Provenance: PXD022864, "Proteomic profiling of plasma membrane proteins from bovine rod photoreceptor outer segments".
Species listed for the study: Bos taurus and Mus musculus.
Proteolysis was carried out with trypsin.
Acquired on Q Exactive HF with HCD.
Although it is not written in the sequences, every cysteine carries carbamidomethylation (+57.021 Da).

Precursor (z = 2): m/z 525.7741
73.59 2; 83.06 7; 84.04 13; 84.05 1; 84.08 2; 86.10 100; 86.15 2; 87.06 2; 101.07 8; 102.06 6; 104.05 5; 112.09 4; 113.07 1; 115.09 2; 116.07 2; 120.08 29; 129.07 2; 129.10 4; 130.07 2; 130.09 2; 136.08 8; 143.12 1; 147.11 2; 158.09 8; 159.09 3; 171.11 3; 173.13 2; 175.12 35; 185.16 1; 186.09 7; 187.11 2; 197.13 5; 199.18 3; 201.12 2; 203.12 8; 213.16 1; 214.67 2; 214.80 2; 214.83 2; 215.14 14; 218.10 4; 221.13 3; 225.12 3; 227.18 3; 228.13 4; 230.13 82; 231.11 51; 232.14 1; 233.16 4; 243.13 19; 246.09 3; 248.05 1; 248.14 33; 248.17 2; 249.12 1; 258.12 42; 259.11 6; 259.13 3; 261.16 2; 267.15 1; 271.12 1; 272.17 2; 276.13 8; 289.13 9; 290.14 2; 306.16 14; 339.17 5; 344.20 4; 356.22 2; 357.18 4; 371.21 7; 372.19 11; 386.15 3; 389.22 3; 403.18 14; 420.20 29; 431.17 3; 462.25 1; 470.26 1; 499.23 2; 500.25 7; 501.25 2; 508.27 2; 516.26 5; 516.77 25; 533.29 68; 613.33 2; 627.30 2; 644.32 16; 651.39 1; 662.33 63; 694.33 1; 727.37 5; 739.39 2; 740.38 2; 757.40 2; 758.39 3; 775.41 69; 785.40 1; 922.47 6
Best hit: QFLLCQNK
Certainty: 75%
Next best: n/a
Measured neutral mass: 1049.534 Da
Assigned peaks: imm(Q-NH3) at 84.04; imm(K-NH3) at 84.08; imm(L/I) at 86.10; imm(N) at 87.06; a1 at 101.07; imm(F) at 120.08; y1-H2O at 129.10; y1-NH3 at 130.09; y1 at 147.11; internal LL-CO at 199.18; internal LL at 227.18; a2 at 248.14; b2-H2O at 258.12; b2-NH3 at 259.11; y2 at 261.16; b2 at 276.13; b3-H2O at 371.21; b3-NH3 at 372.19; b3 at 389.22; prec-H2O++ at 516.77; b5-H2O at 644.32; b5 at 662.33; y6-NH3 at 758.39; y6 at 775.41; y7 at 922.47